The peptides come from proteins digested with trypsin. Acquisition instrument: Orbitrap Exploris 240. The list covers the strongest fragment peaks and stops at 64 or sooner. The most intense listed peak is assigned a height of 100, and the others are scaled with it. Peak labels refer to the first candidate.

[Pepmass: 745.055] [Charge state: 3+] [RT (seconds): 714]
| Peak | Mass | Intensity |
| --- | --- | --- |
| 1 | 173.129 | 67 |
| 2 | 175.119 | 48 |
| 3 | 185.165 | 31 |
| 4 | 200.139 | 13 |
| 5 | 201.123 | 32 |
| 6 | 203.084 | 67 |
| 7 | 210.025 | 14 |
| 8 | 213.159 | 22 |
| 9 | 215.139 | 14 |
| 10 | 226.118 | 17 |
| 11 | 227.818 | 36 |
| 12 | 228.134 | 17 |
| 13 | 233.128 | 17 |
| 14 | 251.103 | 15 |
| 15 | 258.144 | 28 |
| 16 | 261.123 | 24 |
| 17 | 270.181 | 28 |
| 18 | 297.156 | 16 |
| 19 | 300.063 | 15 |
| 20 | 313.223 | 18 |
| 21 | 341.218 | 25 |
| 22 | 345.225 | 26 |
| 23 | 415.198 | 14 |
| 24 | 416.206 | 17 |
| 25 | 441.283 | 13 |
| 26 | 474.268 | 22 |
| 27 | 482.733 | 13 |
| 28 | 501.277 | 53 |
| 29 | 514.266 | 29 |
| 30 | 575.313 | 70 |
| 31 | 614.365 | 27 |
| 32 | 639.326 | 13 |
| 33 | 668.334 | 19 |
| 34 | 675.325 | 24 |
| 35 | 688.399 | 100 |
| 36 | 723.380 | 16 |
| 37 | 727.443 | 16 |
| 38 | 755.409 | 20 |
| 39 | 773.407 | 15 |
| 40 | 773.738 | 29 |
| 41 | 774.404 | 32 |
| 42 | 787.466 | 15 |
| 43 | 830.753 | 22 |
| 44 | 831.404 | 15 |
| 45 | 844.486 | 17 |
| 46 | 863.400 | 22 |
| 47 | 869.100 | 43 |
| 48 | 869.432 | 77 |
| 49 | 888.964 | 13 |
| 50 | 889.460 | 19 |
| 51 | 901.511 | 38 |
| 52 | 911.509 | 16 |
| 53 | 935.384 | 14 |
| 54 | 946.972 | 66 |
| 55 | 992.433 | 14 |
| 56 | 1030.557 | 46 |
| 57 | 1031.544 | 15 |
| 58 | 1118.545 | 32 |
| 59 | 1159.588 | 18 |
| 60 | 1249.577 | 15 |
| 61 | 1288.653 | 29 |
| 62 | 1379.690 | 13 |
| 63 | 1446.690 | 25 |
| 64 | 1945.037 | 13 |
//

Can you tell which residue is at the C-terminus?
R, that is, arginine.

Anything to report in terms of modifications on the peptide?
The answer is no.

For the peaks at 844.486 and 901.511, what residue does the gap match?
The gap amounts to 57.025; the matching residue is glycine (G) at residue mass 57.021.

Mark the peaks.
| m/z | ion |
|---|---|
| 688.40 | y6 |
| 575.31 | y5 |
| 946.97 | y18^2 |
| 175.12 | y1 |
| 1030.56 | y10 |
| 901.51 | y9 |
| 185.17 | a2 |
| 514.27 | int(PPGYV) |
| 270.18 | b3 |
| 345.23 | y3 |
| 341.22 | b4 |
| 1446.69 | b15 |
| 213.16 | b2 |
| 474.27 | y4 |
| 755.41 | b8 |
| 313.22 | a4 |
| 1159.59 | y11 |
| 226.12 | int(GAP) |
| 844.49 | y8 |
| 228.13 | int(VGA) |
| 787.47 | y7 |
| 415.20 | int(PPGY) |
| 1379.69 | y13 |

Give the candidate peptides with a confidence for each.
LVGAPPGYVGYEEGGVLTEAVR
ID confidence: very strong, 99%
Close rivals: n/a

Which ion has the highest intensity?
m/z: 688.399 | Ion: y6 | Description: the last 6 residues (LTEAVR), charge 1+

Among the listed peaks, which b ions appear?
b2, b3, b4, b8 and b15.

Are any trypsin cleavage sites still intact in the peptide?
It has none.

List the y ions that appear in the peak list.
y1, y3, y4, y5, y6, y7, y8, y9, y10, y11, y13 and y18.